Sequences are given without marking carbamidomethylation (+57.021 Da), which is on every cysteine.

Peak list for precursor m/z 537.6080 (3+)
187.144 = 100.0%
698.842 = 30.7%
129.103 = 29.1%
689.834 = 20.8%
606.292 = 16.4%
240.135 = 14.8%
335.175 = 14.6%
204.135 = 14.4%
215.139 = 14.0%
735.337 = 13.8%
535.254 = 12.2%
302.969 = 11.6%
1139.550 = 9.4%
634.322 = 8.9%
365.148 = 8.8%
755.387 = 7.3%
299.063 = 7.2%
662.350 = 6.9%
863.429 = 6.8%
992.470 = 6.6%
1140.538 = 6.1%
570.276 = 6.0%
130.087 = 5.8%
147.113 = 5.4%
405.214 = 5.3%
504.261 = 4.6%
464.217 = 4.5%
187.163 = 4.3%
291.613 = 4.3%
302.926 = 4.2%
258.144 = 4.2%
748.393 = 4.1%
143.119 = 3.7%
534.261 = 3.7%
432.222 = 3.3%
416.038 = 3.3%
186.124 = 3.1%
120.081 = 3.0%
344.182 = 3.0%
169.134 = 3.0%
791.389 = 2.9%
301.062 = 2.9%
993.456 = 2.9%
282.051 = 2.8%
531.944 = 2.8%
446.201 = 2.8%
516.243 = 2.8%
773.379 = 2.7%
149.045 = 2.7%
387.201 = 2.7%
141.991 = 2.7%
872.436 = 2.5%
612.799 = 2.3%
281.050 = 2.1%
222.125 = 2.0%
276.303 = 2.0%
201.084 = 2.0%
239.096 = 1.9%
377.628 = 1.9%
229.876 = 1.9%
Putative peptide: TIEKFEKEAAEMGK - 99%
Formula: C70H115N17O24S
Mass error: +0.0 ppm
Cleavages seen: 13 of 13
Residues whose order the peaks leave open: none
Fragment assignments: 120.081 imm(F) | 129.103 y1-H2O | 130.087 y1-NH3 | 147.113 y1 | 186.124 y2-H2O | 187.144 a2 | 204.135 y2 | 215.139 b2 | 240.135 int EK-H2O | 258.144 int EK | 335.175 y3 | 344.182 b3 | 387.201 int EKF-H2O | 405.214 int EKF | 432.222 y8++ | 446.201 y4-H2O | 464.217 y4 | 535.254 y5 | 570.276 y10++ | 606.292 y6 | 634.322 y11++ | 689.834 y12-H2O++ | 698.842 y12++ | 735.337 y7 | 748.393 b6 | 755.387 y13++ | 863.429 y8 | 992.470 y9 | 1139.550 y10

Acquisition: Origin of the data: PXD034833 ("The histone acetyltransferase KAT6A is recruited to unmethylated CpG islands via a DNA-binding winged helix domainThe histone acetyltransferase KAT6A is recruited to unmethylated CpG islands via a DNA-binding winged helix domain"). Sample from Homo sapiens. Whole cell NP-40 extracts; FLAG M2 agarose immunoprecipitation; on-bead trypsin digestion after reduction/alkylation; nanoLC C18 25 cm, 50-min gradient; Q Exactive HF data-dependent top10 acquisition, label free. The sample: strain: HEK293; material: cells; extract: FLAG immunoprecipitation. The digest was prepared with trypsin. Measured on Q Exactive HF (HCD).